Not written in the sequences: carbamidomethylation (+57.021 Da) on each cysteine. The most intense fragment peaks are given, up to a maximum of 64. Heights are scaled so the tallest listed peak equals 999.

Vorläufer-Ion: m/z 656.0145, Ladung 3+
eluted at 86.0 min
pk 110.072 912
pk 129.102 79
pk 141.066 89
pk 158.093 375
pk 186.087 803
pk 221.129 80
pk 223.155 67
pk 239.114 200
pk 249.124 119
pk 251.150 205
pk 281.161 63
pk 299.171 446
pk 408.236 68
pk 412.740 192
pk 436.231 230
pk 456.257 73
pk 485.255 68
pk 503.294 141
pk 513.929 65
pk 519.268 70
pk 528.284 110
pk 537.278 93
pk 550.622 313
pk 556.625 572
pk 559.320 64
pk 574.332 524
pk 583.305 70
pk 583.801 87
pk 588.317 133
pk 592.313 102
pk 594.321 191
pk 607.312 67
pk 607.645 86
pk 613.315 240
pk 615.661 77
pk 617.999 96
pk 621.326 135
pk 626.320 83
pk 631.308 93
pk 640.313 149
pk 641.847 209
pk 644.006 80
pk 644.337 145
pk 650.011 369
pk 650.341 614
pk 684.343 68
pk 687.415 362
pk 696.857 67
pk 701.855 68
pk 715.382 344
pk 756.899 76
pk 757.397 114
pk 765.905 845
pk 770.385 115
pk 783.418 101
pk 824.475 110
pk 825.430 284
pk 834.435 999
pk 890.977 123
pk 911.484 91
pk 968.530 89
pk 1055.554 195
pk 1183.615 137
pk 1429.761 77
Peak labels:
mz,ion
503.29,y_4
574.33,y_5 +A
687.42,y_6 +L
824.48,y_7 +H
412.74,y_7²⁺
456.26,y_8²⁺ +S
968.53,y_9 +G
1055.55,y_10 +S
528.28,y_10²⁺
1183.62,y_11 +Q
592.31,y_11²⁺
641.85,y_12²⁺ +V
1429.76,y_13 +F
715.38,y_13²⁺
765.91,y_14²⁺ +T
834.44,y_15²⁺ +H
556.63,y_15³⁺
890.98,y_16²⁺ +I
594.32,y_16³⁺
618.00,y_17³⁺ +A
186.09,b_2 +NA
299.17,b_3 +I
436.23,b_4 +H
537.28,b_5 +T
684.34,b_6 +F
783.42,b_7 +V
640.31,b_12²⁺
696.86,b_13²⁺ +L
129.10,y_1-H2O
583.31,y_11-H2O²⁺
583.80,y_11-NH3²⁺
756.90,y_14-H2O²⁺
757.40,y_14-NH3²⁺
825.43,y_15-H2O²⁺
281.16,b_3-H2O
519.27,b_5-H2O
631.31,b_12-H2O²⁺
158.09,a_2
408.24,a_4
650.01,precursor-H2O³⁺
650.34,precursor-NH3³⁺
221.13,int TF-CO
223.16,int IH-CO
239.11,int HT
249.12,int TF
251.15,int IH
110.07,Imm-H
Putative peptide: NAIHTFVQSGSHLAAREK [secure, 99%]
Monoisotopic mass: 1965.0181 Da | Backbone bonds with an ion: 14 of 17 | Protein match: Catalase (CAT, P04040) | Neutral mass: 1965.022 Da | Residues whose order the peaks leave open: A15-K18

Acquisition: Derived from Homo sapiens. Sample conditions: method: Q Exactive, LC-MS/MS. Protein digestion was performed with trypsin. The fragments were produced by HCD.